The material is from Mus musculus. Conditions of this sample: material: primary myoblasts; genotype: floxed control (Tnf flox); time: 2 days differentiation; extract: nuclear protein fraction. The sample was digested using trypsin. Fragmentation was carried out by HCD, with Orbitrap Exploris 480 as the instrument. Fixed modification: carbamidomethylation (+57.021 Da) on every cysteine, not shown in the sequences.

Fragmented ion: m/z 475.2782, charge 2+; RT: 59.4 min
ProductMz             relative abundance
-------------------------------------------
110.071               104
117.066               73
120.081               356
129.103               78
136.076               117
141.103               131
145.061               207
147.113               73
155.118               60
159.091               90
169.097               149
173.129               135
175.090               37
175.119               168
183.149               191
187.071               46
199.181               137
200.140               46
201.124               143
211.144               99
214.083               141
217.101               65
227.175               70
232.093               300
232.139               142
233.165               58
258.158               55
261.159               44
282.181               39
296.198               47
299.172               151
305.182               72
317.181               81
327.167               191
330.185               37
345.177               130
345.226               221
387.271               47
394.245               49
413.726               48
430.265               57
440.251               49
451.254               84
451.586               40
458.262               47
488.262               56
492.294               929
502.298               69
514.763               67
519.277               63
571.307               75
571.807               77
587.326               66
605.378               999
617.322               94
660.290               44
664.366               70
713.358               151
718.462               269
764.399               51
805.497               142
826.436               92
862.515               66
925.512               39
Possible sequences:
#1 SGSLLFIGR - 99%
Molecular formula: C43H72N12O12
Calculated monoisotopic mass: 948.5393 Da
Matched intensity: 64%
Protein's organism: Mus musculus
Order taken from the database: none
Matched peaks: 117.066 a2 | 120.081 imm. F | 145.061 b2 | 173.129 internal SL-CO | 175.119 y1 | 199.181 internal LL-CO | 201.124 internal SL | 214.083 b3-H2O | 227.175 internal LL | 232.093 b3 | 232.139 y2 | 233.165 internal LF-CO | 261.159 internal LF | 317.181 a4 | 327.167 b4-H2O | 345.177 b4 | 345.226 y3 | 394.245 y7-H2O++ | 430.265 a5 | 440.251 b5-H2O | 458.262 b5 | 492.294 y4 | 605.378 y5 | 718.462 y6 | 805.497 y7 | 862.515 y8